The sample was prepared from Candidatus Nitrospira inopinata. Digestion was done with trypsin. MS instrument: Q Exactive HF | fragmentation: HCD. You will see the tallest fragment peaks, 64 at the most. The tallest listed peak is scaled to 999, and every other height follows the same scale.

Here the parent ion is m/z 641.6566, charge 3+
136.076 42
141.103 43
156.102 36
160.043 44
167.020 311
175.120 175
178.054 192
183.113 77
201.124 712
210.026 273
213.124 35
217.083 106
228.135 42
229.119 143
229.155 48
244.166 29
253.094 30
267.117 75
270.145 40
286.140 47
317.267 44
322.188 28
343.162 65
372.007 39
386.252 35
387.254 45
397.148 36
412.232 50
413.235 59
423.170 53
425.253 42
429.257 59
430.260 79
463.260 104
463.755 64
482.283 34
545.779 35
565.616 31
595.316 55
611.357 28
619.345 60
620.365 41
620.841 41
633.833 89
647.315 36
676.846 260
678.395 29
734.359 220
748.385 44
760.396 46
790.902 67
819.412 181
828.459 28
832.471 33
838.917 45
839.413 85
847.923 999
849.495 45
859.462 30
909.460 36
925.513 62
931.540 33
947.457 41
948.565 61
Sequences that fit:
1. DLGGLDYVARDEHGHLR - near certain
Molecular formula: C82H127N27O27 | Monoisotopic mass: 1921.9395 Da | Error: +4.4 ppm | Bonds covered: 11 of 16 | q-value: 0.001 | Order taken from the database: D1-L2, A9-D11, G14-L16
Peak labels: 175.120 y1, 482.283 y4, 619.345 y5, 748.385 y6, 545.779 y9 2+, 595.316 y10 2+, 676.846 y11 2+, 734.359 y12 2+, 790.902 y13 2+, 819.412 y14 2+, 847.923 y15 2+, 565.616 y15 3+, 229.119 b2, 286.140 b3, 343.162 b4, 838.917 y15-H2O 2+, 839.413 y15-NH3 2+, 201.124 a2, 228.135 internal-LGG, 136.076 imm(Y)